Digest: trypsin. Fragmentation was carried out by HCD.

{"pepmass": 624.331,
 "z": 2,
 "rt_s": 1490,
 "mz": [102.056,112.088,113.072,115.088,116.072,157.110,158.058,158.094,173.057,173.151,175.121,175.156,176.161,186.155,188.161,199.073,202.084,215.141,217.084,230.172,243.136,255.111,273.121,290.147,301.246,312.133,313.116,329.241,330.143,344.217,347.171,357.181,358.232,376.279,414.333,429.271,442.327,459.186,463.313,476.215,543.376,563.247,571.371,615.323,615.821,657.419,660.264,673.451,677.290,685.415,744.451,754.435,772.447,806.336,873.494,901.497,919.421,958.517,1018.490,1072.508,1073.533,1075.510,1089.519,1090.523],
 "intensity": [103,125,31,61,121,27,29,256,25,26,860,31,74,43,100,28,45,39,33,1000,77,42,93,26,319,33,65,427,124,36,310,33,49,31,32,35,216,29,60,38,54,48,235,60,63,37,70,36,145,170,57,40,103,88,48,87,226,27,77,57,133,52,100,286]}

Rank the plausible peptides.
(+229.16)-VLENSEGDR
Probability correct: 99%

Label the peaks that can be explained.
cleaved tag (230.17); y1+ (175.12); b1+ (329.24); a1+ (301.25); y3+ (347.17); y1-NH3+ (158.09); b3+ (571.37); y8+ (919.42); b2+ (442.33); b4+ (685.42); y6+ (677.29); b8+ (1073.53); R-NH3 immonium (112.09); y3-NH3+ (330.14); E immonium (102.06); b5+ (772.45); y2-NH3+ (273.12); y7+ (806.34); b6+ (901.50); internal LE (243.14); y6-NH3+ (660.26); p-NH3++ (615.82); p-H2O++ (615.32); a5+ (744.45); a3+ (543.38); y5+ (563.25); a6+ (873.49); internal NS (202.08); b5-H2O+ (754.44); internal LE-CO (215.14); y4+ (476.22); a4+ (657.42); internal SE (217.08); internal LEN (357.18); a2+ (414.33); y4-NH3+ (459.19); internal SE-H2O (199.07); b7+ (958.52); y1-H2O+ (157.11); y2+ (290.15); internal GD (173.06)

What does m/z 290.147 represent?
The signal at m/z 290.147 corresponds to y2+, namely the last 2 residues (DR), charge 1+.

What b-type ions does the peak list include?
b1, b2, b3, b4, b5, b6, b7 and b8.

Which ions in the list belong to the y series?
y1, y2, y3, y4, y5, y6, y7 and y8.

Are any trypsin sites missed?
None.